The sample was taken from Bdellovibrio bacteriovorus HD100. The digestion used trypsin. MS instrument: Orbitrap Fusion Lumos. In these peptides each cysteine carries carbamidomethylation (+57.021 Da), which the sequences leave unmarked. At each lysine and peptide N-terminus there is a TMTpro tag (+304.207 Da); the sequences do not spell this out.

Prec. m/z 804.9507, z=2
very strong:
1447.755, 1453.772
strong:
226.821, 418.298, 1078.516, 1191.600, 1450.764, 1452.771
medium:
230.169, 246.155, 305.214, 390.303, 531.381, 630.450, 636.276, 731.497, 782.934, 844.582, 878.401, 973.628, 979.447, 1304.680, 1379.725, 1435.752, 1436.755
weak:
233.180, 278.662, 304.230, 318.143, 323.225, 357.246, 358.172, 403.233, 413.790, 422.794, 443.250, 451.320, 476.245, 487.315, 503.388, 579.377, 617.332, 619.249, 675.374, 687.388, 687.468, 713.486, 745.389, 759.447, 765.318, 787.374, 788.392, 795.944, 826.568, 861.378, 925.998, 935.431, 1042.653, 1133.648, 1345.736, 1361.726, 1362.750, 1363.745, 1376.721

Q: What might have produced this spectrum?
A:
1. IIVTLECTEAR - very strong, 99%

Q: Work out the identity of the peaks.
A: 246.155 is y2; 476.245 is y4; 636.276 is y5; 765.318 is y6; 878.401 is y7; 979.447 is y8; 1078.516 is y9; 1191.600 is y10; 418.298 is b1; 531.381 is b2; 630.450 is b3; 731.497 is b4; 844.582 is b5; 973.628 is b6; 1133.648 is b7; 1363.745 is b9; 358.172 is y3-NH3; 619.249 is y5-NH3; 861.378 is y7-NH3; 713.486 is b4-H2O; 826.568 is b5-H2O; 1345.736 is b9-H2O; 390.303 is a1; 503.388 is a2; 795.944 is parent-H2O++; 443.250 is VTLE internal; 305.214 is whole tag